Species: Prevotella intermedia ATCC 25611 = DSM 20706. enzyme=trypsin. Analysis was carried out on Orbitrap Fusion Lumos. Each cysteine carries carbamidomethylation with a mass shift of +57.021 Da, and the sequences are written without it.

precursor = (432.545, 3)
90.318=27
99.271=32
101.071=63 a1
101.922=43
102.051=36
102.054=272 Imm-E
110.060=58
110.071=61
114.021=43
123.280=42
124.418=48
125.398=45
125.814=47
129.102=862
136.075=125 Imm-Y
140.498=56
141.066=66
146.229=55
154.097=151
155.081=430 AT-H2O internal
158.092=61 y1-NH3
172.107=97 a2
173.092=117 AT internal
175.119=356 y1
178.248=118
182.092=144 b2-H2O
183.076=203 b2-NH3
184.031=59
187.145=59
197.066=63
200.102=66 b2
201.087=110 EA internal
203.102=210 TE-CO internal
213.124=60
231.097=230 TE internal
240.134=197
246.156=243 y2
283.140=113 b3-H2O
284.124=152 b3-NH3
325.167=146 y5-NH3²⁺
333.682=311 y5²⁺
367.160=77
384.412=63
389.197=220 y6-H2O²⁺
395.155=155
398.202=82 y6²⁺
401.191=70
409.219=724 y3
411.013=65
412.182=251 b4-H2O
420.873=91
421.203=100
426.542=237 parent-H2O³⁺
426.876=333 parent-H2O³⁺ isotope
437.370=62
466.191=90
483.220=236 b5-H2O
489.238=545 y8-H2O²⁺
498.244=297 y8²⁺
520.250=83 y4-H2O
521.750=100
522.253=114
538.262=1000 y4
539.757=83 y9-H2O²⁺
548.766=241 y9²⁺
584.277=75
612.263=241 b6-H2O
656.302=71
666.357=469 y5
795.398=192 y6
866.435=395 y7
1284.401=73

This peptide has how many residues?
11 residues long.

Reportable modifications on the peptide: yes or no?
No, none.

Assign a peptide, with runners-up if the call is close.
QATEAEKEYAR
Confidence: 99%
Next best: n/a

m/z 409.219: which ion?
The peak at m/z 409.219 is the ion y3, which here means the last 3 residues (YAR), charge 1+.

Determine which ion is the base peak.
The peak at m/z 538.262 belongs to y4, i.e. the last 4 residues (EYAR), charge 1+.

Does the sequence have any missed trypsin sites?
Missed cleavages: 1; C-terminal to K7.